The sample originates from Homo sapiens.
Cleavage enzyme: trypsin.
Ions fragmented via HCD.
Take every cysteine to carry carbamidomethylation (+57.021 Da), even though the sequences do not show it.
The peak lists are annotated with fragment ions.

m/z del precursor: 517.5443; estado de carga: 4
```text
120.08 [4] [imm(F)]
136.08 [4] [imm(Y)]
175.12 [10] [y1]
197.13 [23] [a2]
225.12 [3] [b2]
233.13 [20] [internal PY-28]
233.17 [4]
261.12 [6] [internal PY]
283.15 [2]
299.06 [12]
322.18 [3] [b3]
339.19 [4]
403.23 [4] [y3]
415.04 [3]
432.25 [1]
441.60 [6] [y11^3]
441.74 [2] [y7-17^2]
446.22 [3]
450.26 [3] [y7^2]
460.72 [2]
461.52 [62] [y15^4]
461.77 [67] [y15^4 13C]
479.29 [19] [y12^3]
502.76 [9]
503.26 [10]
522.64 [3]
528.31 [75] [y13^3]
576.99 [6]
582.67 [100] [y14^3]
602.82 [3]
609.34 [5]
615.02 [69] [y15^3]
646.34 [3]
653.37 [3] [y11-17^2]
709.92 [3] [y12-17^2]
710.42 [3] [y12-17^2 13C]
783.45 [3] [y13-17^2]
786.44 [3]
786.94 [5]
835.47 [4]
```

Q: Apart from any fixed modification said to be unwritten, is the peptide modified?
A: Yes, namely cyclisation to pyroglutamate on the N-terminus.

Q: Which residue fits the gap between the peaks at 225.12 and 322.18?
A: Gap: 97.06 | Match: proline (P) | Residue mass: 97.05

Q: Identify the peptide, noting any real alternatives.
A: [-17.0265]-QLPYFIRPAVPKRDVER 98%